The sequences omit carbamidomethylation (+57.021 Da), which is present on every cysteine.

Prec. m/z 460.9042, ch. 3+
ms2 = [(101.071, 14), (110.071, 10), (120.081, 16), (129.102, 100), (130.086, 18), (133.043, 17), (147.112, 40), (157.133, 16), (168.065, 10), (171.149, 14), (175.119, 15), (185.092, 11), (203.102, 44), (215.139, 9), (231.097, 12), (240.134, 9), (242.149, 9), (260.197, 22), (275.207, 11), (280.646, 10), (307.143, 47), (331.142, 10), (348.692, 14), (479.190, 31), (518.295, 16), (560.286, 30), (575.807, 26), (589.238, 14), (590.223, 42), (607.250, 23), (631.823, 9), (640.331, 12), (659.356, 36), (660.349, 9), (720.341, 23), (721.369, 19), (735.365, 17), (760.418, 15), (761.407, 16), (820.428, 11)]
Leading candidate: TEDFKNELEKK (99%)
Modified residues: none; Formula: C60H97N15O22; Theoretical neutral mass: 1379.6933 Da; Precursor mass error: -1.8 ppm; Bonds covered: 6 of 10; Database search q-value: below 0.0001; Protein's organism: Nasonia vitripennis
Marked peaks: 147.11 = y1; 275.21 = y2; 760.42 = y6; 518.30 = y8(2+); 575.81 = y9(2+); 640.33 = y10(2+); 231.10 = b2; 129.10 = y1-H2O; 130.09 = y1-NH3; 203.10 = a2; 120.08 = immonium F

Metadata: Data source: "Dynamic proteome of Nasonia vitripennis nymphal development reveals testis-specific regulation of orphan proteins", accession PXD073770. Origin (species): Nasonia vitripennis. The proteins were cleaved with trypsin. Spectra were acquired on Q Exactive HF.